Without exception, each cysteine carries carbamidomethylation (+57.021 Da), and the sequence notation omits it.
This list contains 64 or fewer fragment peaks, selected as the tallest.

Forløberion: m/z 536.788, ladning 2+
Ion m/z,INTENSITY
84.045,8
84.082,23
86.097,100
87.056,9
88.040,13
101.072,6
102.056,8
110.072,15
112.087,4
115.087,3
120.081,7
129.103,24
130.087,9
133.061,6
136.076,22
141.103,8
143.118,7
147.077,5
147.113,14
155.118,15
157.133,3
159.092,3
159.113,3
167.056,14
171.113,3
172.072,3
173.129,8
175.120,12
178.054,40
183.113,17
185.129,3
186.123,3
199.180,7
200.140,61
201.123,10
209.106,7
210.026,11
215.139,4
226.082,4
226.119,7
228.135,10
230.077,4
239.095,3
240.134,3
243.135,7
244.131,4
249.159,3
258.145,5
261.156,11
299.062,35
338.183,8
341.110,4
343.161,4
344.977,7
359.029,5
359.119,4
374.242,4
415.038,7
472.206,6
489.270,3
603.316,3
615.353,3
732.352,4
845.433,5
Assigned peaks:
m/z 86.10: imm(L/I)
m/z 200.14: a2
m/z 129.10: y1-18
m/z 84.08: imm(K-17)
m/z 147.11: y1
m/z 88.04: imm(D)
m/z 261.16: y2
m/z 228.14: b2
m/z 130.09: y1-17
m/z 87.06: a1
m/z 102.06: imm(E)
m/z 84.05: imm(E-18)
m/z 472.21: int. IEND
m/z 845.43: y7
m/z 732.35: y6
m/z 374.24: y3
m/z 341.11: int. END-18
m/z 244.13: y2-17
m/z 343.16: int. NDL
m/z 359.12: int. END
m/z 489.27: y4
m/z 603.32: y5
Candidates:
- NIIENDLNK (confidence 99%)
Modifications: none
Elemental formula: C45H77N13O17
Calculated monoisotopic mass: 1071.5560 Da
Bonds covered: 7 of 8
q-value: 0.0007
Source protein: Uncharacterized protein (PF3D7_0726400, C0H4P4)
Position in protein: 2236-2244
Order not shown by the fragments: N1-I2

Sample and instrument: Organism of origin: Plasmodium falciparum 3D7. Conditions of this sample: genotype: episomal PfRbx1-myc expression; treatment: Myc-Trap immunoprecipitation; extract: anti-Myc immunoprecipitate eluate. The enzyme used for digestion was trypsin. Fragmentation was carried out by HCD, with Q Exactive HF as the instrument.